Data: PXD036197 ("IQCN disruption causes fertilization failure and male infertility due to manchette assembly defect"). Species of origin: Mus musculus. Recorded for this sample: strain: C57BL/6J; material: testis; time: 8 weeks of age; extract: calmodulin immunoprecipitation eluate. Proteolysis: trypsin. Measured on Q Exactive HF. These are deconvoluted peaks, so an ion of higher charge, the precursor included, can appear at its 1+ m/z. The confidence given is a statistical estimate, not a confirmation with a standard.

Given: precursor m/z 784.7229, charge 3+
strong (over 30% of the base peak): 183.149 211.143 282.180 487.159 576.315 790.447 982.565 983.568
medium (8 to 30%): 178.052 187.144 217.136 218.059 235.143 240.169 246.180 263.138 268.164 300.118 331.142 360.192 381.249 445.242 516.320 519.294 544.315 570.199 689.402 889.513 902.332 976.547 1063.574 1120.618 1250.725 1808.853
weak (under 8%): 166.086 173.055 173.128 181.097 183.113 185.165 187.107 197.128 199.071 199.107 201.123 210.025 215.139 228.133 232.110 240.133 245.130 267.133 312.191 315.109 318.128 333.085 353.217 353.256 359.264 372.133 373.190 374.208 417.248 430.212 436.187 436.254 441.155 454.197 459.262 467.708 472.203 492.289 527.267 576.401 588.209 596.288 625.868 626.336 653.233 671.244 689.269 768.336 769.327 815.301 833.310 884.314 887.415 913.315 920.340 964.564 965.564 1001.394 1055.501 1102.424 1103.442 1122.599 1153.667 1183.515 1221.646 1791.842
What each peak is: y2 +VK at 246.18; y3 +L at 359.26; y4 +C(cam) at 519.29; y5 +G at 576.32; y6 +L at 689.40; y7 +T at 790.45; y8 +V at 889.51; y9 +S at 976.55; y10 +S at 1063.57; y12 +TG at 1221.65; y18 at 1808.85; b2 +VY at 263.14; b3 +P at 360.19; b5 +LA at 544.32; y8-18(2+) at 436.25; b2-18 at 245.13; a2 at 235.14; a5 at 516.32; internal PLA at 282.18; internal DTT-18 at 300.12; internal PGC(cam) at 315.11; internal DTT at 318.13; internal LGC(cam) at 331.14; internal C(cam)GD at 333.09; internal PGC(cam)G at 372.13; internal C(cam)LV at 373.19; internal YPL at 374.21; internal GC(cam)LV at 430.21; internal YPLA at 445.24; internal PGC(cam)GD at 487.16; internal PGC(cam)GDT at 588.21; internal PLAPGC(cam) at 596.29
Top hit: VYPLAPGC(cam)GDTTGSSVTLGC(cam)LVK - confident
Modifications: carbamidomethylation on C8 and carbamidomethylation on C20
Formula: C101H166N26O34S2
Theoretical neutral mass: 2351.1501 Da
Bonds covered: 13 of 22
Measured neutral mass: 2351.147 Da
Specificity: one end was not made by the enzyme